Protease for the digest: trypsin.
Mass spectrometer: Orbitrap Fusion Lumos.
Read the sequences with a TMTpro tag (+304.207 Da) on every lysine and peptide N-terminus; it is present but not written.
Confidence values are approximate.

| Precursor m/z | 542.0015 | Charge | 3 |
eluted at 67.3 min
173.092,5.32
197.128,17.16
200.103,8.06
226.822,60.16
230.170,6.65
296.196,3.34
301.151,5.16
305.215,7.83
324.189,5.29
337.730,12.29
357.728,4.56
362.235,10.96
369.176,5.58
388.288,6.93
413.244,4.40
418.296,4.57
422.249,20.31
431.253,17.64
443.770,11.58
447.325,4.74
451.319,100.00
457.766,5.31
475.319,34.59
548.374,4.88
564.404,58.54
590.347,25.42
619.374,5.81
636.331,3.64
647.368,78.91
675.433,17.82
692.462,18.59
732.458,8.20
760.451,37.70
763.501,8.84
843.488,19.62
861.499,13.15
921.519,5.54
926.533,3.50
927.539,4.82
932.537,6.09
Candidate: GIDGLTAQLK
Reliability: 0.99
Modified residues: only the fixed ones | Calculated monoisotopic mass: 1622.9853 Da | Precursor error: -1.6 ppm | Bond coverage: 9 of 9 | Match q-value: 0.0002 | Neutral mass: 1622.983 Da | Residues whose order the peaks leave open: none
Fragment annotation:
173.092,5.32 int(TA)
197.128,17.16 n/a
200.103,8.06 int(AQ)
226.822,60.16 n/a
230.170,6.65 n/a
296.196,3.34 n/a
301.151,5.16 int(TAQ)
305.215,7.83 intact tag
324.189,5.29 n/a
337.730,12.29 n/a
357.728,4.56 n/a
362.235,10.96 b1+
369.176,5.58 n/a
388.288,6.93 n/a
413.244,4.40 n/a
418.296,4.57 n/a
422.249,20.31 n/a
431.253,17.64 n/a
443.770,11.58 n/a
447.325,4.74 a2+
451.319,100.00 y1+
457.766,5.31 n/a
475.319,34.59 b2+
548.374,4.88 n/a
564.404,58.54 y2+
590.347,25.42 b3+
619.374,5.81 a4+
636.331,3.64 n/a
647.368,78.91 b4+
675.433,17.82 y3-NH3+
692.462,18.59 y3+
732.458,8.20 a5+
760.451,37.70 b5+
763.501,8.84 y4+
843.488,19.62 b6-H2O+
861.499,13.15 b6+
921.519,5.54 n/a
926.533,3.50 n/a
927.539,4.82 n/a
932.537,6.09 b7+